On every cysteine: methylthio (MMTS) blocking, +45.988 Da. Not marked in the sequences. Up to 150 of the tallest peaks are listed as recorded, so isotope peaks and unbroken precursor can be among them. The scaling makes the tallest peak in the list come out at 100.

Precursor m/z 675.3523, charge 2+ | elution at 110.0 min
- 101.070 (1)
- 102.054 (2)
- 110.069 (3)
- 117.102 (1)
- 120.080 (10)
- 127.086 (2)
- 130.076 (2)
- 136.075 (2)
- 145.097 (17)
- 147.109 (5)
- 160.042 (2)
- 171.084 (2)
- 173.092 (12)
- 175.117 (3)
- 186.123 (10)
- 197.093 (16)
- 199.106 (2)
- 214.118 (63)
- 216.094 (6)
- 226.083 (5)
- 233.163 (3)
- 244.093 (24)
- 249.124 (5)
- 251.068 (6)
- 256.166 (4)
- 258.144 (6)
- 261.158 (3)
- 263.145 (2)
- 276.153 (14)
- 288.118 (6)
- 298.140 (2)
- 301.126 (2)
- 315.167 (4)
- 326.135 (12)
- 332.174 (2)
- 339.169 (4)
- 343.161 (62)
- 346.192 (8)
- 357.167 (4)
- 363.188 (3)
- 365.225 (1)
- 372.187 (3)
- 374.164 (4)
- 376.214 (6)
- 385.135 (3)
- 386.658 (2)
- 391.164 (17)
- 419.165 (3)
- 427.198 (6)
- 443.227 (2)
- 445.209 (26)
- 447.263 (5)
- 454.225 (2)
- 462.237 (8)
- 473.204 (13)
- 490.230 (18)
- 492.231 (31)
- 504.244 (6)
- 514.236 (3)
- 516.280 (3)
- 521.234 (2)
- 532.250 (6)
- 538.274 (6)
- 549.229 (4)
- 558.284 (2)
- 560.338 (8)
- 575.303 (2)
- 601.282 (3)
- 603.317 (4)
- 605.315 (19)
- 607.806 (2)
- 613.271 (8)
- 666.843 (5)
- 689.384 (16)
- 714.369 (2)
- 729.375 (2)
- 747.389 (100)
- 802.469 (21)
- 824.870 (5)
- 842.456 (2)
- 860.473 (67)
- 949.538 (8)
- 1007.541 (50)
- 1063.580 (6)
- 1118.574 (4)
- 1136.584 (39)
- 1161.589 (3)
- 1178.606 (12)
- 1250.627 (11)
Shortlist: {"VNEFIAAITDEK": "99%"}
Modifications: none
Monoisotopic mass: 1348.6874 Da
Mass error: +1.9 ppm
Species: Heligmosomoides polygyrus
Observed mass: 1348.690 Da
Annotation:
y2	276.153
y4	492.231
y5	605.315
y7	747.389
y8	860.473
y9	1007.541
y10	1136.584
y11	1250.627
b2	214.118
b3	343.161
b4	490.230
b5	603.317
y2-H2O	258.144
y7-H2O	729.375
y8-H2O	842.456
y10-H2O	1118.574
b2-NH3	197.093
b3-NH3	326.135
b4-NH3	473.204
a2	186.123
a3	315.167
a4	462.237
precursor-NH3^2+	666.843
int NE-H2O	226.083
int FI-CO	233.163
int NE	244.093
int IAA	256.166
int FI	261.158
int NEF	391.164
int NEFI	504.244
Imm-E	102.054
Imm-F	120.080

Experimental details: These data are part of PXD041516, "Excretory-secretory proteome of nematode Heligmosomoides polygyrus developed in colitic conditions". The sample comes from Heligmosomoides polygyrus bakeri. L4 larvae collected 6 days post infection, cultured in vitro by sex; excretory-secretory proteins trypsin digested; LC-MS/MS on LTQ Orbitrap Elite (HCD); Mascot search against NCBInr Nematoda. Conditions of this sample: material: excretory-secretory products; time: L4 stage (6 days post infection). The digest was prepared with trypsin. The mass spectrometer was LTQ Orbitrap Elite.